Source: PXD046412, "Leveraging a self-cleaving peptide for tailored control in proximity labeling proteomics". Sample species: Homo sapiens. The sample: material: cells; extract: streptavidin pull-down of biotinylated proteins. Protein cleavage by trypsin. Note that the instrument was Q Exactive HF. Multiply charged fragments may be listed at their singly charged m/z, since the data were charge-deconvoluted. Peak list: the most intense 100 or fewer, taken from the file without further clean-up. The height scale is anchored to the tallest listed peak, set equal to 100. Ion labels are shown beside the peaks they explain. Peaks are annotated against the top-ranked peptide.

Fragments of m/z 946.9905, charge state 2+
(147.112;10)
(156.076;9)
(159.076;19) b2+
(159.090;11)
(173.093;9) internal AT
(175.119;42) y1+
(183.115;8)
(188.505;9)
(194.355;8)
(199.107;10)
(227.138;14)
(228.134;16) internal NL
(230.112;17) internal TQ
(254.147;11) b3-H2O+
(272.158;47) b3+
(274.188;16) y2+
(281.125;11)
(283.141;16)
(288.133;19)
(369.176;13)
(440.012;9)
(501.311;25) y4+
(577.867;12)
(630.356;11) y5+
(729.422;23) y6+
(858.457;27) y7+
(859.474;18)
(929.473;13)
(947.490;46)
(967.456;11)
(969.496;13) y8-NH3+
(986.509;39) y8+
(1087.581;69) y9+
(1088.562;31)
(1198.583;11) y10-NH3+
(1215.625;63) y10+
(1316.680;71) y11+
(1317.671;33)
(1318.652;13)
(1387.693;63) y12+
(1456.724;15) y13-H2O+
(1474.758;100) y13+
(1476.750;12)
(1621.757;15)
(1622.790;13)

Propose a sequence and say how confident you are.
TGLFSATQTQEVENLVR
Posterior probability: 99%